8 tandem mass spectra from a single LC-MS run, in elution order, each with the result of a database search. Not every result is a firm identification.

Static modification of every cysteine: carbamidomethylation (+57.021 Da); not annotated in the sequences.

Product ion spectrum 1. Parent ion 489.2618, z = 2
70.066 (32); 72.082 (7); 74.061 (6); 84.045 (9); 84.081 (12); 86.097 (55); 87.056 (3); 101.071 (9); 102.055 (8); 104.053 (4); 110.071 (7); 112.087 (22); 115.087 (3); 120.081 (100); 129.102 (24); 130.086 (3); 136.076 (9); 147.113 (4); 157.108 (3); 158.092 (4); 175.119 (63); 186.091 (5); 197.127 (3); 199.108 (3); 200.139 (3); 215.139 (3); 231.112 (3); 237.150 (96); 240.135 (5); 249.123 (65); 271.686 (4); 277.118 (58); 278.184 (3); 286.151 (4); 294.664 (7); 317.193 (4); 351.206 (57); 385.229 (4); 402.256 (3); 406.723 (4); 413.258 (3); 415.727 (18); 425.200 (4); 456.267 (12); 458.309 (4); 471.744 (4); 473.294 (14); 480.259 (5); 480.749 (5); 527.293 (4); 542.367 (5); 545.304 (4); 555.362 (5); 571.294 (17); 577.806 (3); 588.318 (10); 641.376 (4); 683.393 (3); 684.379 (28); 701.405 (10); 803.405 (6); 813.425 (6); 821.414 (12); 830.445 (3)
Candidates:
- FELDAARR [99%]
Matched intensity: 77%
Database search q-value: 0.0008
From protein: Soluble lytic murein transglycosylase SdpA (sdpA, A0A0H3C7P1)
Residues the ladder does not order: A6-R7
Explained peaks: 175.119 y1 +R | 402.256 y3 +AR | 473.294 y4 +A | 237.150 y4(2+) | 588.318 y5 +D | 294.664 y5(2+) | 701.405 y6 +L | 351.206 y6(2+) | 830.445 y7 +E | 415.727 y7(2+) | 277.118 b2 +FE | 803.405 b7 | 157.108 y1-18 | 158.092 y1-17 | 385.229 y3-17 | 456.267 y4-17 | 571.294 y5-17 | 286.151 y5-17(2+) | 683.393 y6-18 | 684.379 y6-17 | 813.425 y7-17 | 406.723 y7-18(2+) | 249.123 a2 | 480.259 p-18(2+) | 480.749 p-17(2+) | 84.045 E-18 immonium | 86.097 L/I immonium | 102.055 E immonium | 112.087 R-17 immonium | 120.081 F immonium

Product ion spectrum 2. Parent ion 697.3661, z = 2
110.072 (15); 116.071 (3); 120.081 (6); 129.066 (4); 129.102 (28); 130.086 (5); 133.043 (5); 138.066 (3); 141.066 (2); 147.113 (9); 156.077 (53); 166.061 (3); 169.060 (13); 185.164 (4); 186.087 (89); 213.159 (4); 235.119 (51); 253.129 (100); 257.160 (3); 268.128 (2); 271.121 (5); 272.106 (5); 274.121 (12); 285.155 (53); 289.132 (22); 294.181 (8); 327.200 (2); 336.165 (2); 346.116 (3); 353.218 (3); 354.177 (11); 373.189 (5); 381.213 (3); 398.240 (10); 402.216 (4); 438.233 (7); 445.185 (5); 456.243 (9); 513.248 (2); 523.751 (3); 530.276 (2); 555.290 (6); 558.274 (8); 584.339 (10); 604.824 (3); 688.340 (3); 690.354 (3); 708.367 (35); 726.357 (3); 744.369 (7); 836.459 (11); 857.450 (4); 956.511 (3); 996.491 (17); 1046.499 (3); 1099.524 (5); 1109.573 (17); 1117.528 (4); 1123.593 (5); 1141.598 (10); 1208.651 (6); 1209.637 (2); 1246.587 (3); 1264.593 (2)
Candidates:
- GQVLCKPGSITPH [99%]
Matched intensity: 80%
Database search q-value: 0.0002
From protein: Elongation factor Tu (tufA, Q99QM0)
Residues the ladder does not order: G1-Q2, P7-I10
Explained peaks: 156.077 y1 +H | 253.129 y2 +P | 354.177 y3 +T | 708.367 y7 | 836.459 y8 +K | 996.491 y9 +C | 1109.573 y10 +L | 555.290 y10(2+) | 1208.651 y11 +V | 604.824 y11(2+) | 186.087 b2 +GQ | 285.155 b3 +V | 398.240 b4 +L | 558.274 b5 +C | 1141.598 b11 | 138.066 y1-18 | 235.119 y2-18 | 336.165 y3-18 | 690.354 y7-18 | 169.060 b2-17 | 268.128 b3-17 | 381.213 b4-17 | 1123.593 b11-18 | 257.160 a3 | 530.276 a5 | 185.164 int VL-28 | 213.159 int VL | 274.121 int LC | 289.132 int CK | 373.189 int VLC | 402.216 int LCK | 456.243 int PGSIT | 110.072 H immonium | 133.043 C(cam) immonium

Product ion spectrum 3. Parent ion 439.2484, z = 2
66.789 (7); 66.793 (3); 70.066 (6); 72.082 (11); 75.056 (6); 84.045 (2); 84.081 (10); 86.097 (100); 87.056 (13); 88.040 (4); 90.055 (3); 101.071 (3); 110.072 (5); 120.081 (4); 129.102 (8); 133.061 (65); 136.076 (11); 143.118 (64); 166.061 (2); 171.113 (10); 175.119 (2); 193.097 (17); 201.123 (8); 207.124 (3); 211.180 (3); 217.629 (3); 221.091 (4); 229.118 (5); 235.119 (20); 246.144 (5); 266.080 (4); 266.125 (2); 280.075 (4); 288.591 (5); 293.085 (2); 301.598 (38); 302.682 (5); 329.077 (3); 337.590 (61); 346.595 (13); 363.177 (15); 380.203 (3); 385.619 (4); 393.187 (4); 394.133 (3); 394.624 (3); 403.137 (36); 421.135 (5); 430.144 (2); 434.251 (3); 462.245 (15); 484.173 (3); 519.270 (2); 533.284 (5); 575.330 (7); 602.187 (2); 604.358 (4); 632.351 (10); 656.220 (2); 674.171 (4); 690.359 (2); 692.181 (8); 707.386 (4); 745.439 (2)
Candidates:
- GIPHQVLN [85%]
Matched intensity: 55%
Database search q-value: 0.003
From protein: Protein translocase subunit SecA (secA, B8H392)
Residues the ladder does not order: G1-I2, P3-Q5
Explained peaks: 133.061 y1 +N | 246.144 y2 +L | 707.386 y6 | 171.113 b2 +GI | 533.284 b5 +PHQ | 632.351 b6 +V | 745.439 b7 +L | 229.118 y2-17 | 690.359 y6-17 | 143.118 a2 | 604.358 a6 | 207.124 int PH-28 | 235.119 int PH | 266.125 int HQ | 363.177 int PHQ | 462.245 int PHQV | 575.330 int PHQVL | 70.066 P immonium | 72.082 V immonium | 84.045 Q-17 immonium | 86.097 L/I immonium | 87.056 N immonium | 101.071 Q immonium | 110.072 H immonium

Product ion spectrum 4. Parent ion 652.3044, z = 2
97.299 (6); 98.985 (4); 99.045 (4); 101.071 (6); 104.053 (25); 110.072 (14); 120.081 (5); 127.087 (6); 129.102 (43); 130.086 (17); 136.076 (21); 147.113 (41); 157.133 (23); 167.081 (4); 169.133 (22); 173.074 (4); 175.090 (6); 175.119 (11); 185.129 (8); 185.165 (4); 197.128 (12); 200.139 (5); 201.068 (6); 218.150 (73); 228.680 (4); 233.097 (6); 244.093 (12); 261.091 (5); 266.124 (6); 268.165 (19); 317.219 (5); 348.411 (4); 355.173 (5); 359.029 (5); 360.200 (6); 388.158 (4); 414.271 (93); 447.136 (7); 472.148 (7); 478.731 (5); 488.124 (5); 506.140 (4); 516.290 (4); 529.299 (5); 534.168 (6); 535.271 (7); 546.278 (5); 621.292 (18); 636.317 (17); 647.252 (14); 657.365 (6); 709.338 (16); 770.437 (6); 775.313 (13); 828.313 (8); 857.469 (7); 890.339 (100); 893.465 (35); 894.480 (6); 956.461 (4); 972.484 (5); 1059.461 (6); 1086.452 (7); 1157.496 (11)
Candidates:
- M(ox)AMD(-h2o)SLQDPVAK [40%]
- MAM(ox)D(-h2o)SLQDPVAK [10%]
Localization is not certain.
Explained peaks (first sequence): 147.113 y1 +K | 218.150 y2 +A | 317.219 y3 +V | 414.271 y4 +P | 529.299 y5 +D | 770.437 y7 +LQ | 857.469 y8 +S | 447.136 b4 | 534.168 b5 +S | 647.252 b6 +L | 775.313 b7 +Q | 890.339 b8 +D | 1086.452 b10 +PV | 1157.496 b11 +A | 129.102 y1-18 | 130.086 y1-17 | 200.139 y2-18 | 201.068 b2-18 | 169.133 int PV-28 | 197.128 int PV | 244.093 int QD | 268.165 int PVA | 101.071 Q immonium | 104.053 M immonium

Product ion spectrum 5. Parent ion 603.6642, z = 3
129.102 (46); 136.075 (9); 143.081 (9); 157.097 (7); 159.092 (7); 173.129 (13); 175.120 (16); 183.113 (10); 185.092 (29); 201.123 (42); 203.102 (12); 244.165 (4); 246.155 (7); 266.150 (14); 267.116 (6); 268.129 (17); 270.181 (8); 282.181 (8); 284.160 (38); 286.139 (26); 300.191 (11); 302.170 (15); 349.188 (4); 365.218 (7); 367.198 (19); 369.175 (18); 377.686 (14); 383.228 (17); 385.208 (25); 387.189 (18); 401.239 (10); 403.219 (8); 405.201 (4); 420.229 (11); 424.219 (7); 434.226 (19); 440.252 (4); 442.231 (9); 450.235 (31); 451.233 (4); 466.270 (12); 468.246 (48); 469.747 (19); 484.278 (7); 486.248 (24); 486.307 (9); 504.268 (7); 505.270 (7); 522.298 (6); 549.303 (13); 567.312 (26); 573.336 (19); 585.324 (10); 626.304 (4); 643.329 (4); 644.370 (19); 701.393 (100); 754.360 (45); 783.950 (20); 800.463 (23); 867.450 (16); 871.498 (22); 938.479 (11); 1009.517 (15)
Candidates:
- AAAGHFAQIAAVGASPITR [99%]
Matched intensity: 36%
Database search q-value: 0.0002
From protein: Soluble lytic murein transglycosylase SdpA (sdpA, A0A0H3C7P1)
Residues the ladder does not order: A3-A7, P16-T18
Explained peaks: 175.120 y1 +R | 486.307 y4 +PIT | 573.336 y5 +S | 644.370 y6 +A | 701.393 y7 +G | 800.463 y8 +V | 871.498 y9 +A | 143.081 b2 +AA | 626.304 b7 | 754.360 b8 +Q | 377.686 b8(2+) | 867.450 b9 +I | 434.226 b9(2+) | 938.479 b10 +A | 469.747 b10(2+) | 1009.517 b11 +A | 505.270 b11(2+) | 369.175 b8-17(2+)

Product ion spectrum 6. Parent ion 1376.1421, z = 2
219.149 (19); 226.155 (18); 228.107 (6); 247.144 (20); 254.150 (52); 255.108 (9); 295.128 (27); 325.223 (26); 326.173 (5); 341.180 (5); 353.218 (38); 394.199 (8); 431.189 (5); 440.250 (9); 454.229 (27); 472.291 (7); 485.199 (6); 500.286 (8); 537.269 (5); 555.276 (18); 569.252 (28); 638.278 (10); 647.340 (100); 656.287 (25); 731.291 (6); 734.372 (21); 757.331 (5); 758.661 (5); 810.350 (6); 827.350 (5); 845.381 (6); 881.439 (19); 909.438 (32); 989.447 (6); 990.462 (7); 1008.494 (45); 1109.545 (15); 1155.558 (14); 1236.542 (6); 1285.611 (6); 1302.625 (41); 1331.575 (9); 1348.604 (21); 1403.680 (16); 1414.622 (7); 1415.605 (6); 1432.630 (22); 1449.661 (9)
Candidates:
- ANSASANDLYNNLTPDLQDSPGVVFE [90%]
Matched intensity: 62%
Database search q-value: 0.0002
From protein: Soluble lytic murein transglycosylase SdpA (sdpA, A0A0H3C7P1)
Residues the ladder does not order: A1-S5, A6-D8, L9-L13, P15-D19, P21-V23, F25-E26
Explained peaks: 295.128 y2 +FE | 394.199 y3 +V | 647.340 y6 +PGV | 734.372 y7 +S | 1302.625 y12 | 1403.680 y13 +T | 431.189 b5 | 731.291 b8 +AND | 1348.604 b13 | 1449.661 b14 +T | 1285.611 y12-17 | 255.108 b3-18 | 485.199 b6-17 | 827.350 b9-17 | 989.447 b10-18 | 1331.575 b13-17 | 1432.630 b14-17 | 254.150 int PGV | 326.173 int PDL | 341.180 int SPGV | 353.218 int PGVV | 454.229 int PDLQ | 500.286 int PGVVF | 569.252 int PDLQD | 656.287 int PDLQDS

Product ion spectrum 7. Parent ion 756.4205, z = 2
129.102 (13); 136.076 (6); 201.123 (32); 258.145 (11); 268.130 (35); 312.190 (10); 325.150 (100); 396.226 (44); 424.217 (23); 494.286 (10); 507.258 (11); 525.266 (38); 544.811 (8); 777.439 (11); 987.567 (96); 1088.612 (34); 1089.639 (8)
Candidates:
- LN(-nh3)GGVTPLTLSSELK [40%]
Explained peaks: 777.439 y7 | 987.567 y9 +PL | 494.286 y9(2+) | 1088.612 y10 +T | 544.811 y10(2+) | 268.130 b3 +LN(-nh3)G | 325.150 b4 +G | 424.217 b5 +V | 525.266 b6 +T | 129.102 y1-18 | 507.258 b6-18 | 396.226 a5 | 201.123 int VT | 258.145 int GVT | 312.190 int TPL

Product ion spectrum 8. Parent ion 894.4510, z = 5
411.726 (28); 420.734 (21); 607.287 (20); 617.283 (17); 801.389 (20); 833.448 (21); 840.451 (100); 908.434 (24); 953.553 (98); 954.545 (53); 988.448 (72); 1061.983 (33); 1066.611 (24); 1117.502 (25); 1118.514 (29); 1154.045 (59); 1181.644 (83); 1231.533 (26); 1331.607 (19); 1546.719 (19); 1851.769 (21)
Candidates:
- LRPDLSSAIIDPFYQQTTLALFCDVVNPDTGTPYNRDPR at M+2 [90%]
Matched intensity: 73%
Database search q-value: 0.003
From protein: Glutamine synthetase (glnA, A0A0H3C9D7)
Residues the ladder does not order: L1-A8, P12-L19, D24-V25, V26-R39
Explained peaks: 801.389 y14(2+) | 908.434 y16(2+) +DV | 988.448 y17(2+) +C | 1061.983 y18(2+) +F | 1118.514 y19(2+) +L | 1154.045 y20(2+) +A | 840.451 b8 | 420.734 b8(2+) | 953.553 b9 +I | 1066.611 b10 +I | 1181.644 b11 +D | 411.726 b8-18(2+)

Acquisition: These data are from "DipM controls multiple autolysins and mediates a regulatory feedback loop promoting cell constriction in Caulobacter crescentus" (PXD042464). The sample was sourced from Caulobacter vibrioides. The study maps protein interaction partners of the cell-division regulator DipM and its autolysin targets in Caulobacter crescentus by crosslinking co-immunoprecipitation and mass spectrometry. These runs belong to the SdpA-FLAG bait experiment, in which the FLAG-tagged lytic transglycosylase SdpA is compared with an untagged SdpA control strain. Experimental condition: strain: NA1000 derivative; material: cells; extract: anti-FLAG co-immunoprecipitation after formaldehyde crosslinking. Proteins were proteolysed with trypsin. Spectra from Q Exactive Plus, fragmentation method HCD.